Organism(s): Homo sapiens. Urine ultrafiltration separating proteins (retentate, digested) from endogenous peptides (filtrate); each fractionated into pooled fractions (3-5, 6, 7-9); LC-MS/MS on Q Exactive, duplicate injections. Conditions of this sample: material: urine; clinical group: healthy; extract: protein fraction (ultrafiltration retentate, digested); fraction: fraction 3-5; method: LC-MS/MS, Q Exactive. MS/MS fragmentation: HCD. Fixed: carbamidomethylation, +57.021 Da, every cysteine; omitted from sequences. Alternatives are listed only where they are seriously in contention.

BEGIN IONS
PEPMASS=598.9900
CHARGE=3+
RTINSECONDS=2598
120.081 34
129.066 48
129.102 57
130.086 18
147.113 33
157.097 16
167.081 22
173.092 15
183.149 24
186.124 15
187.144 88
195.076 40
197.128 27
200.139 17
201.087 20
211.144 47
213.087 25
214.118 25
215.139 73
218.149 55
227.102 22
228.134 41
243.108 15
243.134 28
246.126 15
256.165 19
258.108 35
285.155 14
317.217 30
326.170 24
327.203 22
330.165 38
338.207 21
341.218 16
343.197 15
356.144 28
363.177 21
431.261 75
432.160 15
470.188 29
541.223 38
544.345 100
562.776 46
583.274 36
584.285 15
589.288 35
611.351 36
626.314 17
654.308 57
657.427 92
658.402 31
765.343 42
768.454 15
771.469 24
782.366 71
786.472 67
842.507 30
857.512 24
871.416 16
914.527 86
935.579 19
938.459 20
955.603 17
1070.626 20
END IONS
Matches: {"APEENIAGVGAEILNVAK": 0.98}
PTMs: none
Elemental formula: C78H131N21O27
Error: -2.3 ppm
Share of listed intensity explained: 54%
Bond coverage: 13 of 17
Species: Homo sapiens
Precursor neutral mass: 1793.948 Da
Residues whose order the peaks leave open: A1-N5
Marked peaks: y5 = 544.345 | y6 = 657.427 | y9 = 914.527 | y4 = 431.261 | b8 = 782.366 | y7 = 786.472 | b6 = 654.308 | y1-18 = 129.102 | y2 = 218.149 | b8-17 = 765.343 | internal AGV = 228.134 | b5 = 541.223 | internal PEENI = 583.274 | internal GAE = 258.108 | y1 = 147.113 | y3 = 317.217 | internal PEEN = 470.188 | internal PEE = 356.144 | internal GVG = 214.118 | y8 = 857.512 | internal LNV = 327.203 | y11 = 1070.626 | b10 = 938.459 | y1-17 = 130.086 | a6 = 626.314 | y2-18 = 200.139 | internal ILN = 341.218 | y7-18 = 768.454 | internal NVA = 285.155